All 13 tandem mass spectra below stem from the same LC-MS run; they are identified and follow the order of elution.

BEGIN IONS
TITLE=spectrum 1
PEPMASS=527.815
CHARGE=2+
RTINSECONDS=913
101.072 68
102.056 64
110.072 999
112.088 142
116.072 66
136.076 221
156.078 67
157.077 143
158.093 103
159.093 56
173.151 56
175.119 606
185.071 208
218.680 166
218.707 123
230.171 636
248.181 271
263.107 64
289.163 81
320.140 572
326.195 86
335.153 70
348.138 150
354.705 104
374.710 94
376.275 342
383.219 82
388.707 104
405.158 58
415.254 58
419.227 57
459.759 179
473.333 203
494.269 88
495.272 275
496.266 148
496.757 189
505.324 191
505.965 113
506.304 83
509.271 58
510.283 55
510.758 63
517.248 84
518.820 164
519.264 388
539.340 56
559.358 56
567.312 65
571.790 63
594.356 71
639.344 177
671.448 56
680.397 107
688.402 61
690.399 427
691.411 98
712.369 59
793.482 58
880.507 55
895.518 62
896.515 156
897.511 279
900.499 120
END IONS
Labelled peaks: 110.072 (imm(H)); 230.171 (tag ion); 175.119 (y1); 496.266 (b2); 112.088 (imm(R-NH3)); 680.397 (b4); 158.093 (y1-NH3); 567.312 (b3); 102.056 (imm(E)); 688.402 (y6); 793.482 (b5); 559.358 (y5); 880.507 (b6)
Best match: (tmt)-HEALLSR
Match confidence: near certain

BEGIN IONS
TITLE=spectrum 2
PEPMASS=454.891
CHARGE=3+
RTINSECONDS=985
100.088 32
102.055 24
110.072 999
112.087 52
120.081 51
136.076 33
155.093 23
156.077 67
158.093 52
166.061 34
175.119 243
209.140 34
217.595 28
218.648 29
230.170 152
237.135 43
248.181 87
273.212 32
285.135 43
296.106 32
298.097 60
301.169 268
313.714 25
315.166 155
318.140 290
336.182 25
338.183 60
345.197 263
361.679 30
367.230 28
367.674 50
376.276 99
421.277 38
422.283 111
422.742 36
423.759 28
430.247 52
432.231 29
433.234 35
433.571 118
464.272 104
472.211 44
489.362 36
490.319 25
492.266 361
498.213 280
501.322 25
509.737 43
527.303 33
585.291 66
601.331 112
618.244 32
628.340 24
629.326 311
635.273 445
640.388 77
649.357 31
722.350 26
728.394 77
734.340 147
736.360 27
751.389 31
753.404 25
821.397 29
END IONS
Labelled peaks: 110.072 (imm(H)); 635.273 (y4); 492.266 (b2); 629.326 (b3); 318.140 (y4++); 498.213 (y3); 345.197 (b1); 175.119 (y1); 315.166 (b3++); 230.170 (tag ion); 734.340 (y5); 601.331 (a3); 464.272 (a2); 728.394 (b4); 298.097 (HC(cam) internal); 338.183 (y2); 158.093 (y1-NH3); 112.087 (imm(R-NH3)); 120.081 (imm(F)); 367.674 (y5++); 237.135 (HV internal); 285.135 (FH internal); 509.737 (y7++); 433.234 (b5++); 209.140 (HV-CO internal); 136.076 (imm(Y)); 618.244 (y4-NH3)
Best match: (tmt)-DFHVHC(cam)YR
Match confidence: near certain
Looks chimeric with: (tmt)-AEPLHLC(cam)HR, 3+, precursor 454.58. Ions: 430.247 (b2); 472.211 (y3); 527.303 (b3); 585.291 (y4); 640.388 (b4); 722.350 (y5)

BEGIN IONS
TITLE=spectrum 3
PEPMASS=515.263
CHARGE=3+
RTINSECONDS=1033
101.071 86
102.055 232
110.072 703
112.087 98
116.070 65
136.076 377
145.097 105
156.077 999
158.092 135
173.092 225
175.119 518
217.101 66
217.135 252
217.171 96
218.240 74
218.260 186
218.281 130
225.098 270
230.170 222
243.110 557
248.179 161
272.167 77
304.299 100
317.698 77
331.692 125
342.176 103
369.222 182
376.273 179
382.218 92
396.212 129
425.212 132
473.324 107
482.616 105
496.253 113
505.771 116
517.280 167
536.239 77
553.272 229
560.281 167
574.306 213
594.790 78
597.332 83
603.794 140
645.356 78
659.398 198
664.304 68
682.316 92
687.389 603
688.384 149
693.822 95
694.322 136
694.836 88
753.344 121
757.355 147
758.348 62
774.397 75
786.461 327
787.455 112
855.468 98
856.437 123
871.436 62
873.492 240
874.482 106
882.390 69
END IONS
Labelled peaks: 175.119 (y1); 136.076 (imm(Y)); 102.055 (imm(E)); 553.272 (y4); 230.170 (tag ion); 560.281 (b7++); 603.794 (b8++); 158.092 (y1-NH3); 425.212 (y3); 396.212 (b4++); 331.692 (b3++); 753.344 (y6); 496.253 (b6++); 112.087 (imm(R-NH3)); 682.316 (y5); 101.071 (imm(Q)); 594.790 (b8-H2O++); 645.356 (b3-NH3); 536.239 (y4-NH3); 774.397 (b4-NH3); 882.390 (y7); 664.304 (y5-H2O)
Best match: (tmt)-RFEEAEQSYR
Match confidence: near certain

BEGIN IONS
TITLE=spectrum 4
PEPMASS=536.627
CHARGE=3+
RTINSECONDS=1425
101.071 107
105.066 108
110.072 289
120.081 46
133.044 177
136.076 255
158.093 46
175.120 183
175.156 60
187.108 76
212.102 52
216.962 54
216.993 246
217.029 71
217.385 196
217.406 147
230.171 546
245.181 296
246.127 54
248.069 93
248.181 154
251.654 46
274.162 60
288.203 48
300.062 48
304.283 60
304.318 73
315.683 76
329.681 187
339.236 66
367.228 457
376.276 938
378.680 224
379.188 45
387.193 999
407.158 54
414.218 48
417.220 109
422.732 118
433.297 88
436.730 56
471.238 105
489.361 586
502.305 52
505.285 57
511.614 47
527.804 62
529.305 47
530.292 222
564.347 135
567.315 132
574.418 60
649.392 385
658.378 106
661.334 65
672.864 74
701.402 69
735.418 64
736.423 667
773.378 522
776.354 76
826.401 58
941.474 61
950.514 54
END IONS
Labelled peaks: 387.193 (b4++); 376.276 (y1); 736.423 (y4); 489.361 (y2); 230.171 (tag ion); 773.378 (b4); 367.228 (b1); 649.392 (y3); 245.181 (y2++); 110.072 (imm(H)); 136.076 (imm(Y)); 378.680 (b4-NH3++); 530.292 (b2); 329.681 (b3++); 133.044 (imm(C(cam))); 101.071 (imm(Q)); 471.238 (b6-H2O++); 248.069 (SC(cam) internal); 187.108 (VS internal); 339.236 (a1); 941.474 (b6-H2O); 436.730 (b5++); 407.158 (YQD internal); 950.514 (y6); 502.305 (a2)
Best match: (tmt)-HYQDVSC(cam)LK(tmt)
Match confidence: near certain

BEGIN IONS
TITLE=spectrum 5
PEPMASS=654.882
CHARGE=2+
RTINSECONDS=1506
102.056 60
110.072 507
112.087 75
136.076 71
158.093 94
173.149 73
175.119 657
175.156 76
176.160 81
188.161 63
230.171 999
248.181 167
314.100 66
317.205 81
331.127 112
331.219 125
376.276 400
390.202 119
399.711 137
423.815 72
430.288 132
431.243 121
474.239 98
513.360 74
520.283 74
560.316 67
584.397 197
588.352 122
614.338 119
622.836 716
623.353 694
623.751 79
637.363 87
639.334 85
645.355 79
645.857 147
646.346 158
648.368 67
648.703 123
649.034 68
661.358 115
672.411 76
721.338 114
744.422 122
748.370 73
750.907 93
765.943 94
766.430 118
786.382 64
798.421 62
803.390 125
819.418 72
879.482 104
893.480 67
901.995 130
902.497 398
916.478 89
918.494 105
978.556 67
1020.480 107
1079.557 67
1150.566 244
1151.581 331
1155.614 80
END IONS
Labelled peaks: 230.171 (tag ion); 376.276 (y1); 430.288 (b2); 331.219 (b1); 431.243 (y5-H2O++); 879.482 (y5); 637.363 (y3); 672.411 (b4); 978.556 (y6); 102.056 (imm(E))
Best match: (tmt)-TVIETC(cam)K(tmt)
Match confidence: very likely

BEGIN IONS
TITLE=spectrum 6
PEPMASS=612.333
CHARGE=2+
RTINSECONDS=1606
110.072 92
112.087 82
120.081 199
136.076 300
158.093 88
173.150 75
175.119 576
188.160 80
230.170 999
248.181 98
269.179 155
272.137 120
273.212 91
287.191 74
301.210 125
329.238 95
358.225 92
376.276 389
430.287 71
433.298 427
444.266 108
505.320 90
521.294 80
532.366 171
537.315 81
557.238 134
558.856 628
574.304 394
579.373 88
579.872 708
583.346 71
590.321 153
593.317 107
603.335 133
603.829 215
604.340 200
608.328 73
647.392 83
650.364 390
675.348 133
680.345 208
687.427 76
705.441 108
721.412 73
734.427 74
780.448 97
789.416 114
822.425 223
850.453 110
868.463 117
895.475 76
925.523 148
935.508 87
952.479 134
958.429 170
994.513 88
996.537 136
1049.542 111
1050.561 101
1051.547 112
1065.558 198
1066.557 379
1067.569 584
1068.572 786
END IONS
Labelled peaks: 230.170 (tag ion); 175.119 (y1); 574.304 (b4); 650.364 (y5); 822.425 (b6); 603.829 (prec-NH3++); 120.081 (imm(F)); 603.335 (prec-H2O++); 675.348 (b5); 272.137 (y2-NH3); 1049.542 (b8); 158.093 (y1-NH3); 935.508 (b7); 112.087 (imm(R-NH3)); 287.191 (b1)
Best match: (tmt)-GTADTFLNR
Match confidence: near certain

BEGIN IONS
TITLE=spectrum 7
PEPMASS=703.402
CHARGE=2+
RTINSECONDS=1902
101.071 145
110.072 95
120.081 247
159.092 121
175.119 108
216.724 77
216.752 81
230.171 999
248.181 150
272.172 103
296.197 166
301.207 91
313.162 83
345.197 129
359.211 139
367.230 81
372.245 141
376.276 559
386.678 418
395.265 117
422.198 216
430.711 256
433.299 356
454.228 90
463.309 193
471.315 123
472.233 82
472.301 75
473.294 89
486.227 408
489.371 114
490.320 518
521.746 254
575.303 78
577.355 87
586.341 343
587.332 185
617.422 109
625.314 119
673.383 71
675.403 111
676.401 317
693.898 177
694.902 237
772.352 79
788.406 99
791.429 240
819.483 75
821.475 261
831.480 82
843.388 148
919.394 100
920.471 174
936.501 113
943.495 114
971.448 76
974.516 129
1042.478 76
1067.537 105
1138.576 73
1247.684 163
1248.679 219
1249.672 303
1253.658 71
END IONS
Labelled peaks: 230.171 (tag ion); 376.276 (y1); 463.309 (y2); 587.332 (b3); 101.071 (imm(Q)); 359.211 (b1); 943.495 (b6); 472.301 (b2); 819.483 (y5)
Best match: (tmt)-ELDQLDSK(tmt)
Match confidence: very likely
Looks chimeric with: (tmt)-HEEM(ox)AQAFEDWNK(tmt), 3+, precursor 703.68. Ions: 490.320 (y2); 625.314 (b3); 676.401 (y3); 772.352 (b4); 791.429 (y4); 843.388 (b5); 920.471 (y5); 971.448 (b6); 1067.537 (y6); 1138.576 (y7)

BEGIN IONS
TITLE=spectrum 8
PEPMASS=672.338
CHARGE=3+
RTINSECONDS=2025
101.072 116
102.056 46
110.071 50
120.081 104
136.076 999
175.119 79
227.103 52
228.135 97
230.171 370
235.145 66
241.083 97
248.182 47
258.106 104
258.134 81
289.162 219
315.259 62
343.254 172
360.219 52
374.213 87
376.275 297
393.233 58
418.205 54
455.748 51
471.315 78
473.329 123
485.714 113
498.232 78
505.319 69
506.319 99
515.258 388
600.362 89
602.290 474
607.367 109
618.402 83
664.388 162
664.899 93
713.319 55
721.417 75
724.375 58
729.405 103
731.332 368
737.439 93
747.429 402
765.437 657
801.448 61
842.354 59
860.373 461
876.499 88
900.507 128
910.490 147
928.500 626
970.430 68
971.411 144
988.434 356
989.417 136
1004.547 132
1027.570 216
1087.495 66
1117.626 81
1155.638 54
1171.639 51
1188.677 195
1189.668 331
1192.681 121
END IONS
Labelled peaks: 136.076 (imm(Y)); 765.437 (b5); 928.500 (b6); 602.290 (y6); 860.373 (y8); 747.429 (b5-H2O); 515.258 (y5); 230.171 (tag ion); 731.332 (y7); 988.434 (y9); 289.162 (y3); 1027.570 (b7); 664.388 (b4); 910.490 (b6-H2O); 971.411 (y9-NH3); 900.507 (a6); 101.072 (imm(Q)); 485.714 (y9-H2O++); 607.367 (b3); 258.106 (QE internal); 506.319 (b2); 228.135 (VQ internal); 737.439 (a5); 258.134 (y5++); 175.119 (y1); 498.232 (y5-NH3); 970.430 (y9-H2O); 1087.495 (y10); 393.233 (b1); 713.319 (y7-H2O); 418.205 (y4); 227.103 (PE internal); 102.056 (imm(E))
Best match: (tmt)-YLTGTYVQEESPEGGR
Match confidence: near certain

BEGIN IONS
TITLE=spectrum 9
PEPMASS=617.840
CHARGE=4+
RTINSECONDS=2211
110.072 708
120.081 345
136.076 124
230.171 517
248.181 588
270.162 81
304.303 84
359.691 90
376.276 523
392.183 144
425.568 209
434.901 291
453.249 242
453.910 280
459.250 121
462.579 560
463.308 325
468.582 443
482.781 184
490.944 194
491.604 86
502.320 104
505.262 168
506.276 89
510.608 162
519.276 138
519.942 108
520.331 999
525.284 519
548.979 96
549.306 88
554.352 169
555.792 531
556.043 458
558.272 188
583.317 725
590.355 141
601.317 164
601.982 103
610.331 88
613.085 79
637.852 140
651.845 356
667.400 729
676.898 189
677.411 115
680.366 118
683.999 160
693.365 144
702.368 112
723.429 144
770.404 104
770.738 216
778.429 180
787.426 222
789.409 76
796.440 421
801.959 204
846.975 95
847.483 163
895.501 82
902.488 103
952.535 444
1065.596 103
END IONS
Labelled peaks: 520.331 (y3); 667.400 (y4); 583.317 (b6++); 110.072 (imm(H)); 376.276 (y1); 525.284 (b10+++); 230.171 (tag ion); 952.535 (y7); 468.582 (b8+++); 796.440 (y5); 651.845 (b7++); 120.081 (imm(F)); 463.308 (y2); 434.901 (b7+++); 787.426 (b10++); 482.781 (b4++); 778.429 (y5-H2O); 601.317 (b12+++); 693.365 (b8-H2O++); 702.368 (b8++); 502.320 (y3-H2O); 506.276 (b9+++); 895.501 (y6)
Best match: (tmt)-FK(tmt)DDSNHTIGVEFGSK(tmt)
Match confidence: near certain

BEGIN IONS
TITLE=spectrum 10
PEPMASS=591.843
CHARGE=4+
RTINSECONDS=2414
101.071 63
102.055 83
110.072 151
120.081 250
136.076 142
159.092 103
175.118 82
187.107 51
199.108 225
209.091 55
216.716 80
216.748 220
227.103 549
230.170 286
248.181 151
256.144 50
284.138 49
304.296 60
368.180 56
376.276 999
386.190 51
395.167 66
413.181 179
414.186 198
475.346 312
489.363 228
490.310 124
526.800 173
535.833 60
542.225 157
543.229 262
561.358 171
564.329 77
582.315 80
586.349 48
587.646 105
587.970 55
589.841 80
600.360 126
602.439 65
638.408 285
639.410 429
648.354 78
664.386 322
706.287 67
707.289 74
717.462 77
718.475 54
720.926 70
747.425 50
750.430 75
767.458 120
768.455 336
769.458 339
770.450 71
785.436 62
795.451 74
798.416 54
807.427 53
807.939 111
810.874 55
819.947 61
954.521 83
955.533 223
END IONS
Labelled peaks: 376.276 (y1); 664.386 (b8++); 230.170 (tag ion); 120.081 (imm(F)); 561.358 (y3); 600.360 (b7++); 490.310 (y2); 102.055 (imm(E)); 795.451 (y5); 720.926 (b9++); 101.071 (imm(Q)); 785.436 (b10++); 819.947 (b11-H2O++); 535.833 (b6++)
Best match: (tmt)-DK(tmt)PLTGEQIESFANK(tmt)
Match confidence: near certain

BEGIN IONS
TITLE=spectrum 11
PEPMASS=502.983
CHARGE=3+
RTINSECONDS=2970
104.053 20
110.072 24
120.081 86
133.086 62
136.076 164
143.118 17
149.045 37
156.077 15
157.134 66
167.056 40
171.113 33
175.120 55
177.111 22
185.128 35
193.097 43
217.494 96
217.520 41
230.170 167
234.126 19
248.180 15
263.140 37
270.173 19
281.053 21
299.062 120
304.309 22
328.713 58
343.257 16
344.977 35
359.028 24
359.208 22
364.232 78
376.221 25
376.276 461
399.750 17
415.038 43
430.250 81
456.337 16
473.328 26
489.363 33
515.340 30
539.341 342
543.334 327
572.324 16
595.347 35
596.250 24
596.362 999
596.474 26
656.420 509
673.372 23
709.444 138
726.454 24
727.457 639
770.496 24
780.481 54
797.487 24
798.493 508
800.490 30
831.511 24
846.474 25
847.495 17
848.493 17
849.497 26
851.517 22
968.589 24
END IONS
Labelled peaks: 596.362 (y3); 727.457 (b5); 656.420 (b4); 798.493 (b6); 376.276 (y1); 539.341 (y2); 543.334 (b3); 230.170 (tag ion); 136.076 (imm(Y)); 709.444 (y4); 430.250 (b2); 157.134 (AL-CO internal); 780.481 (y5); 185.128 (AL internal); 171.113 (LG internal); 515.340 (a3); 770.496 (a6); 968.589 (b8); 359.208 (b1); 851.517 (y6); 270.173 (y2++); 143.118 (LG-CO internal)
Best match: (tmt)-EALLAALGYK(tmt)
Match confidence: near certain

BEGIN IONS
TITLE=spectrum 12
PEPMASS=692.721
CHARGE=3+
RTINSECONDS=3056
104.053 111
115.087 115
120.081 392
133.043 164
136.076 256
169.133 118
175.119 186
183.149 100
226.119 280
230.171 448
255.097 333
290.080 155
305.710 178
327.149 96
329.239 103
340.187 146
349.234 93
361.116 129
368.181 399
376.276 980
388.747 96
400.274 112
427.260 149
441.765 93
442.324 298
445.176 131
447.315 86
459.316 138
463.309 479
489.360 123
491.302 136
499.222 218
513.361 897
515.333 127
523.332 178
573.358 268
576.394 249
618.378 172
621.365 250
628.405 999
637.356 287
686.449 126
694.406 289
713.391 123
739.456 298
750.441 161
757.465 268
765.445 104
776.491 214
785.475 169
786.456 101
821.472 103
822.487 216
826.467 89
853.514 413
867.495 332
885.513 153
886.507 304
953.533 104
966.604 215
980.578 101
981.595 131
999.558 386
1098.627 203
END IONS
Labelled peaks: 628.405 (b3); 376.276 (y1); 230.171 (tag ion); 853.514 (b5); 442.324 (b2); 637.356 (y3); 573.358 (y3-CH4SO); 966.604 (b6); 133.043 (imm(C(cam))); 750.441 (y4); 459.316 (y2-CH4SO); 361.116 (C(cam)EA internal); 104.053 (imm(M)); 329.239 (b1); 821.472 (y5)
Best match: (tmt)-VLWPQLC(cam)EALNM(ox)K(tmt)
Match confidence: near certain

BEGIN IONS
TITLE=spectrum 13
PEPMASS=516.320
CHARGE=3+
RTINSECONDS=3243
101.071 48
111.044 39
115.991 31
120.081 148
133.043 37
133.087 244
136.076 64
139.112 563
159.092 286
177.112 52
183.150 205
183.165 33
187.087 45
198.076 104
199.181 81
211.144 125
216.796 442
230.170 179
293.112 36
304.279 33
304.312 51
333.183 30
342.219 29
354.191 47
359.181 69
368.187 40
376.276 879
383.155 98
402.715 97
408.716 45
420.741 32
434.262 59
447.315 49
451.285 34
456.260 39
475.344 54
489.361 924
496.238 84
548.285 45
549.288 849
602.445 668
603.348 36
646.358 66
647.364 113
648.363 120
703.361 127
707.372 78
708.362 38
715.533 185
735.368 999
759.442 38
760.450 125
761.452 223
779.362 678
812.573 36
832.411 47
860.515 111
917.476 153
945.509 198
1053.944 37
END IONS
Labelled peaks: 735.368 (b4); 489.361 (y2); 376.276 (y1); 549.288 (b3); 602.445 (y3); 159.092 (imm(W)); 183.150 (PL-CO internal); 945.509 (b6); 715.533 (y4); 230.170 (tag ion); 120.081 (imm(F)); 211.144 (PL internal); 707.372 (a4); 434.262 (b2); 832.411 (b5); 812.573 (y5)
Best match: (tmt)-GFDWPLLIK(tmt)
Match confidence: near certain

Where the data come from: The sample was taken from Rattus norvegicus. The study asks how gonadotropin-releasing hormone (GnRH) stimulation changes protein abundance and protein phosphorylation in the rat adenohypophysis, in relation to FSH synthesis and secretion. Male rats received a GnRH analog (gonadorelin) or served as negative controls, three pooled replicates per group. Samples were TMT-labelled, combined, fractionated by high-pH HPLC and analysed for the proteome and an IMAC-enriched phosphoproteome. Sample conditions: material: adenohypophysis; multiplexed conditions: negative control and GnRH (gonadorelin) treated. Protein digestion was performed with trypsin. Note that the data were acquired on Q Exactive HF with HCD fragmentation.